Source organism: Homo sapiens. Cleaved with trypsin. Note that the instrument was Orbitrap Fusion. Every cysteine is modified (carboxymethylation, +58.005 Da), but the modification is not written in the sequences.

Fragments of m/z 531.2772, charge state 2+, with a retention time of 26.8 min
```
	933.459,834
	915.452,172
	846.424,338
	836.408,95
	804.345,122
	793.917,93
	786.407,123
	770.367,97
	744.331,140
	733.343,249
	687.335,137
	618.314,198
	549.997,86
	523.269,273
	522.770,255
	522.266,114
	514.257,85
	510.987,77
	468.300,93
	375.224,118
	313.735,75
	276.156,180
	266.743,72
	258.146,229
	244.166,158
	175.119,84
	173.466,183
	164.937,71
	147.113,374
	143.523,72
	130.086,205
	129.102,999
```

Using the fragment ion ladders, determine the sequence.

Precursor m/z = 531.2772, charge = 2+, neutral mass = 1060.540 Da.

y series, read from the C-terminus, starting from water plus a proton (19.018):
y1 147.113: +128.095 = K
y2 276.156: +129.043 = E
y3 375.224: +99.068 = V
y5 618.314: +243.090 = a gap, perhaps D + Q, or E + N, or G + W
y6 733.343: +115.029 = D
y7 846.424: +113.081 = L/I
y8 933.459: +87.035 = S
Last y -> MH+ (whole peptide): 128.09 = K

The b ladder begins at 1.007 (a proton) and is read from the N-terminus:
b ion 687.335: +686.328 = a gap, left open
b ion 786.407: +99.072 = V
b ion 915.452: +129.045 = E
From the last b ion up to MH+ less water: 128.08 = K

These steps get as far as KSLD<gap 243.090>VEK, leaving the gaps open. L = Leu or Ile.

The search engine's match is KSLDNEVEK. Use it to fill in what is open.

Gap 243.090 -> NE (243.086)
The whole peptide comes to 1060.540 Da, against 1060.540 measured.

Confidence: 99%
Peak assignments: y1 (147.113) | y2 (276.156) | y3 (375.224) | y5 (618.314) | y6 (733.343) | y7 (846.424) | y8 (933.459) | b6 (687.335) | b7 (786.407) | b8 (915.452) | y1-18 (129.102) | y1-17 (130.086) | y2-18 (258.146) | parent-18(2+) (522.266) | parent-17(2+) (522.770) | parent-17(2+) isotope (523.269)